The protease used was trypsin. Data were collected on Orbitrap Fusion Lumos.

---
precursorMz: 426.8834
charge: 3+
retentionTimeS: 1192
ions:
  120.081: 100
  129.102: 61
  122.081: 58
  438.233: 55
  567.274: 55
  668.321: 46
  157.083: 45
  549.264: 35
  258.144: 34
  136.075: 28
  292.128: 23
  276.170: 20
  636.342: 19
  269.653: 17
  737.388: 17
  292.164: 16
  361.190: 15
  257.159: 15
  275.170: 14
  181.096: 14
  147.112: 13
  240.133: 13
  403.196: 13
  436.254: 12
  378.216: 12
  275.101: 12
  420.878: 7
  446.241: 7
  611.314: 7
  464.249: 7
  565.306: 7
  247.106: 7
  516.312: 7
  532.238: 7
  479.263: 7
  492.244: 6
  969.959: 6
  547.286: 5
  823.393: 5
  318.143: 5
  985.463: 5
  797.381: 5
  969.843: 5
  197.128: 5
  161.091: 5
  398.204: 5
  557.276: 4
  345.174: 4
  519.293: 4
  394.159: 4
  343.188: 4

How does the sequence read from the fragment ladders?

Precursor m/z = 426.8834, charge = 3+, neutral mass = 1277.628 Da.

Here is the y series, read from the C-terminus and starting from water plus a proton (19.018):
y1 147.112: +128.094 = K
y2 275.170: +128.058 = Q
y3 438.233: +163.063 = Y
y4 567.274: +129.041 = E
y5 668.321: +101.047 = T
Going from the last y ion to the whole peptide (MH+): 610.31 = an unresolved gap

For the b series, read from the N-terminus and start from a proton (1.007):
b2 276.170: +275.163 = a gap that may be F + K (this step gives no order)
b4 464.249: +188.079 = a gap that may be G + M, or S + T (this step gives no order)
b5 611.314: +147.065 = F

So far the sequence reads <gap 275.163><gap 188.079>FTEYQK, with masses in place of the unread parts.

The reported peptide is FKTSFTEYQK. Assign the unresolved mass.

FK accounts for the 275.163 gap (calc. 275.163).
TS accounts for the 188.079 gap (calc. 188.080).
The whole peptide comes to 1277.629 Da, against 1277.628 measured.

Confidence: 99%
Ions assigned: y1 +K (147.112); y2 +Q (275.170); y3 +Y (438.233); y4 +E (567.274); y5 +T (668.321); b2 +FK (276.170); b4 +TS (464.249); b5 +F (611.314); y1-H2O (129.102); y2-H2O (257.159); y2-NH3 (258.144); y4-H2O (549.264); y6-H2O (797.381); y8-H2O (985.463); y9-H2O^2+ (557.276); b4-H2O (446.241); b7-H2O (823.393); a4 (436.254); precursor-H2O^3+ (420.878); internal YQ (292.128); internal TEY (394.159); immonium F (120.081); immonium Y (136.075)